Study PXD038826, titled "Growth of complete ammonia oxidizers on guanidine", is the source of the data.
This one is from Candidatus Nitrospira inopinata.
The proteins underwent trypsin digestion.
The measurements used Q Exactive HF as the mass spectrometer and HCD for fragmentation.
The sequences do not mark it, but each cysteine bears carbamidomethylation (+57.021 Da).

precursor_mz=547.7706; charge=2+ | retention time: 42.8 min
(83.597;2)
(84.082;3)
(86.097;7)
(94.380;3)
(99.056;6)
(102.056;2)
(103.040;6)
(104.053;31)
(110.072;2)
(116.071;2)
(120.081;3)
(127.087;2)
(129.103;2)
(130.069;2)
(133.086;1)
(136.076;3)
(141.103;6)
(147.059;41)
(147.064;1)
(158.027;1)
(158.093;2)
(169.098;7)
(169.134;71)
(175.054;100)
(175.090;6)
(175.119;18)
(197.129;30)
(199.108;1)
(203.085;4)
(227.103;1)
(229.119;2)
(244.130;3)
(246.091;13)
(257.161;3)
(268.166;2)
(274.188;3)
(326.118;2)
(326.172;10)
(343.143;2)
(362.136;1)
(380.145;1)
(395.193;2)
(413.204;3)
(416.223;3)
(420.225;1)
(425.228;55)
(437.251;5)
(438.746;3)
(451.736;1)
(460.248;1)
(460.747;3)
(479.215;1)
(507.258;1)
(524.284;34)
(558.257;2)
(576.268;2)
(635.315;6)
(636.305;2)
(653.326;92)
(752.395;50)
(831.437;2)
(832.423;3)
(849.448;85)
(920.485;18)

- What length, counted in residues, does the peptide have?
  Number of residues: 9.

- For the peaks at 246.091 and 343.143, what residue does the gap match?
  Between the peaks lies a gap of 97.052, matching proline (P), for which the residue mass is 97.053.

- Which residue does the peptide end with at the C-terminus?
  Arginine, i.e. R.

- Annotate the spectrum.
  y1 +R (175.119), y2 +V (274.188), y3 +Y (437.251), y4 +S (524.284), y5 +E (653.326), y6 +V (752.395), y7 +P (849.448), y7(2+) (425.228), y8 +A (920.485), y8(2+) (460.747), b1 +(+43.01)-M (175.054), b2 +A (246.091), b3 +P (343.143), y1-17 (158.093), y2-17 (257.161), y3-17 (420.225), y4-17 (507.258), y5-18 (635.315), y5-17 (636.305), y7-18 (831.437), y7-17 (832.423), y7-18(2+) (416.223), y8-18(2+) (451.736), a1 (147.059), AP-28 internal (141.103), AP internal (169.098), PV-28 internal (169.134), PV internal (197.129), VE internal (229.119), APV internal (268.166), PVE internal (326.172), ESY-18 internal (362.136), ESY internal (380.145), PVES internal (413.204), VESY internal (479.215), PVESY internal (576.268), E immonium (102.056), M immonium (104.053), Y immonium (136.076)

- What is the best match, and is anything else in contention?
  (+43.01)-MAPVESYVR
Confidence: 0.90

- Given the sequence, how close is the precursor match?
  By calculation the m/z is 547.7686, which means an error of +3.7 ppm.

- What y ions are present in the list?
  y1, y2, y3, y4, y5, y6, y7 and y8.